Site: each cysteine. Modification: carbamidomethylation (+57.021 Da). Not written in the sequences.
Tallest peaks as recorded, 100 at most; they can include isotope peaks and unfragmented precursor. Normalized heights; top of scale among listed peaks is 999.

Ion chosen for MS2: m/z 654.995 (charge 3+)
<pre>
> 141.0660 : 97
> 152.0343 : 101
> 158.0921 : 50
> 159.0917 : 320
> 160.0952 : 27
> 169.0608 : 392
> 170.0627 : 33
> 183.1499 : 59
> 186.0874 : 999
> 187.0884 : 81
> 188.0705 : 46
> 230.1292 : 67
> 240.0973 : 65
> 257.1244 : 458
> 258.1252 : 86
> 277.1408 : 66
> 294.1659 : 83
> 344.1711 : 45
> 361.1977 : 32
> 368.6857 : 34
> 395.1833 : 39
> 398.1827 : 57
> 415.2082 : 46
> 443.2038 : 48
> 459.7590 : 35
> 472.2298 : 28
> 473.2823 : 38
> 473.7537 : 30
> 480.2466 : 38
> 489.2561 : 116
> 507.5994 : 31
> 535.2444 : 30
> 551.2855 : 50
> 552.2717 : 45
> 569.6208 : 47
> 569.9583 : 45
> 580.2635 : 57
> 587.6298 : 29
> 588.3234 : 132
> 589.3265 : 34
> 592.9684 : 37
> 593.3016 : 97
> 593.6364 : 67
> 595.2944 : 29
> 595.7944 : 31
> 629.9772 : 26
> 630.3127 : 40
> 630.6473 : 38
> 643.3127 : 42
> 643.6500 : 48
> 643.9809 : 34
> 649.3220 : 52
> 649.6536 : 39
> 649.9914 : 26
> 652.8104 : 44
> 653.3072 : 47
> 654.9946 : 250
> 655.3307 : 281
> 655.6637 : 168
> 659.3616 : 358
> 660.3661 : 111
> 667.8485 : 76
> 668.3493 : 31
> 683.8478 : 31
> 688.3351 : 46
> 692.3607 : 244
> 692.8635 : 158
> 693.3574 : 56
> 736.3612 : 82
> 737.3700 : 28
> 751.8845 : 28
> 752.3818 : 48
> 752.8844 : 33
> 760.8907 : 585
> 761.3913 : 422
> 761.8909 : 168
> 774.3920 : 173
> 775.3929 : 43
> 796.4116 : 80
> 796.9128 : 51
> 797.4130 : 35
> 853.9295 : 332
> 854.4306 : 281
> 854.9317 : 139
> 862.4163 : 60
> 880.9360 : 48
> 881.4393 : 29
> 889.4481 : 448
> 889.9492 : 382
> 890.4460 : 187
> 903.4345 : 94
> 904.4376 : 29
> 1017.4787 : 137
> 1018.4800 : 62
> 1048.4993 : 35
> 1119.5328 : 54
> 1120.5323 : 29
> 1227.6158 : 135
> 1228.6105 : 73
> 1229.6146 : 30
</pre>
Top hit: GQAWHRPINEDAVQRW
Confidence: firm, 99%
Other candidates: none in contention
Calculated monoisotopic mass: 1961.9609 Da
Intensity explained: 88%
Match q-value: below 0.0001
Protein's organism: Leishmania tarentolae
Precursor neutral mass: 1961.963 Da
Peaks accounted for:
| m/z | ion |
|---|---|
| 186.0874 | b2 |
| 760.8907 | y12++ |
| 257.1244 | b3 |
| 889.4481 | y14++ |
| 761.3913 | y12++ M+1 |
| 169.0608 | b2-NH3 |
| 889.9492 | y14++ M+1 |
| 659.3616 | y5 |
| 853.9295 | y13++ |
| 159.0917 | Imm-W |
| 655.3307 | precursor+++ M+1 |
| 854.4306 | y13++ M+1 |
| 654.9946 | precursor+++ |
| 692.3607 | y11++ |
| 890.4460 | y14++ M+2 |
| 774.3920 | y6 |
| 655.6637 | precursor+++ M+2 |
| 761.8909 | y12++ M+2 |
| 692.8635 | y11++ M+1 |
| 854.9317 | y13++ M+2 |
| 1017.4787 | y8 |
| 1227.6158 | y10 |
| 588.3234 | y4 |
| 489.2561 | y3 |
| 660.3661 | y5 M+1 |
| 593.3016 | y14+++ |
| 903.4345 | y7 |
| 258.1252 | int AW |
| 294.1659 | int HR |
| 736.3612 | b6 |
| 187.0884 | y1-H2O |
| 1228.6105 | y10 M+1 |
| 593.6364 | y14+++ M+1 |
| 230.1292 | int AW-CO |
| 240.0973 | b3-NH3 |
| 1018.4800 | y8 M+1 |
| 580.2635 | b5 |
| 649.3220 | precursor-NH3+++ |
| 158.0921 | a2 |
| 551.2855 | int AWHR |
| 752.3818 | y12-NH3++ |
| 880.9360 | y14-NH3++ |
| 443.2038 | b4 |
| 653.3072 | b11++ M+1 |
| 569.6208 | y13+++ |
| 688.3351 | b12++ |
| 415.2082 | a4 |
| 552.2717 | a5 |
| 344.1711 | y2-NH3 |
| 569.9583 | y13+++ M+1 |
| 652.8104 | b11++ |
| 775.3929 | y6 M+1 |
| 395.1833 | int AWH |
| 649.6536 | precursor-NH3+++ M+1 |
| 480.2466 | int WHR |
| 368.6857 | b6++ |
| 589.3265 | y4 M+1 |
| 170.0627 | b2-NH3 M+1 |
| 752.8844 | y12-NH3++ M+1 |
| 361.1977 | y2 |
| 683.8478 | y11-NH3++ |
| 595.7944 | b10++ M+1 |
| 1229.6146 | y10 M+2 |
| 473.7537 | b8++ |
| 904.4376 | y7 M+1 |
| 595.2944 | b10++ |
| 881.4393 | y14-NH3++ M+1 |
| 472.2298 | y3-NH3 |
| 751.8845 | y12-H2O++ |
| 737.3700 | b6 M+1 |
| 160.0952 | Imm-W M+1 |
| 649.9914 | precursor-NH3+++ M+2 |

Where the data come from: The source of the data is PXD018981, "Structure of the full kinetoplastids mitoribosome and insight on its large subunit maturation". The study covers Leishmania tarentolae and Trypanosoma cruzi cruzi. Digest: trypsin. Tandem mass spectra were obtained on Q Exactive by means of HCD fragmentation.